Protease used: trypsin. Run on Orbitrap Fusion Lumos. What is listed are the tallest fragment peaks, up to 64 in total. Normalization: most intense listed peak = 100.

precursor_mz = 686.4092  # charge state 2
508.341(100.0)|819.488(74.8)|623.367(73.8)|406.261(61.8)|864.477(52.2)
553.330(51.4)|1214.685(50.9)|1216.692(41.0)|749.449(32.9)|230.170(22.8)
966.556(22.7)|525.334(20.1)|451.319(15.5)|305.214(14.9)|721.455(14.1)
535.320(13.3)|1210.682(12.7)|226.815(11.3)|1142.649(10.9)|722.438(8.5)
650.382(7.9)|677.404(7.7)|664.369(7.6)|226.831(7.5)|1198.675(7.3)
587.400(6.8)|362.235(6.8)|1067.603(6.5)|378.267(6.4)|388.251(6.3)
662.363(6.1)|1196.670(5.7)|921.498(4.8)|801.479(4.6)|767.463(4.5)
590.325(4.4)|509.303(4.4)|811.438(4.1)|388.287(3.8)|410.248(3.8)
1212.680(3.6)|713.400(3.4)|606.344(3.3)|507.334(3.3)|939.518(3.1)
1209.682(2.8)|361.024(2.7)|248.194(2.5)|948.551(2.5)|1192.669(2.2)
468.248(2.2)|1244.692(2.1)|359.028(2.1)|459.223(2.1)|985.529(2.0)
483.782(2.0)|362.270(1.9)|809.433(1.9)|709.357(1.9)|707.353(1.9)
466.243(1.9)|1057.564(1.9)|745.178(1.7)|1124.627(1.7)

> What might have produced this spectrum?
- (+304.21)-TFPVN(+0.98)GK(+304.21) | 0.99

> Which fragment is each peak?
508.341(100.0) y2|819.488(74.8) y5|623.367(73.8) y3|406.261(61.8) b1|864.477(52.2) b5
553.330(51.4) b2|1214.685(50.9) unknown|1216.692(41.0) unknown|749.449(32.9) b4|230.170(22.8) unknown
966.556(22.7) y6|525.334(20.1) a2|451.319(15.5) y1|305.214(14.9) whole tag|721.455(14.1) a4
535.320(13.3) b2-H2O|1210.682(12.7) unknown|226.815(11.3) unknown|1142.649(10.9) unknown|722.438(8.5) y4
650.382(7.9) b3|677.404(7.7) precursor-H2O++|664.369(7.6) unknown|226.831(7.5) unknown|1198.675(7.3) unknown
587.400(6.8) unknown|362.235(6.8) unknown|1067.603(6.5) unknown|378.267(6.4) a1|388.251(6.3) unknown
662.363(6.1) unknown|1196.670(5.7) unknown|921.498(4.8) b6|801.479(4.6) unknown|767.463(4.5) unknown
590.325(4.4) unknown|509.303(4.4) unknown|811.438(4.1) unknown|388.287(3.8) unknown|410.248(3.8) y5++
1212.680(3.6) unknown|713.400(3.4) unknown|606.344(3.3) y3-NH3|507.334(3.3) unknown|939.518(3.1) unknown
1209.682(2.8) unknown|361.024(2.7) unknown|248.194(2.5) unknown|948.551(2.5) unknown|1192.669(2.2) unknown
468.248(2.2) unknown|1244.692(2.1) unknown|359.028(2.1) unknown|459.223(2.1) internal FPVN(+0.98)|985.529(2.0) unknown
483.782(2.0) y6++|362.270(1.9) unknown|809.433(1.9) unknown|709.357(1.9) unknown|707.353(1.9) unknown
466.243(1.9) unknown|1057.564(1.9) unknown|745.178(1.7) unknown|1124.627(1.7) unknown

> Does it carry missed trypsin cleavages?
Missed cleavages: none.

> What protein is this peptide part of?
Xaa-Pro aminopeptidase (AZI86_07595, A0A150WRR0), residues 275 to 281.

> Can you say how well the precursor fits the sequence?
The calculated value is m/z 686.4100, and the resulting error is -1.2 ppm.

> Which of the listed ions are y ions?
y1, y2, y3, y4, y5 and y6.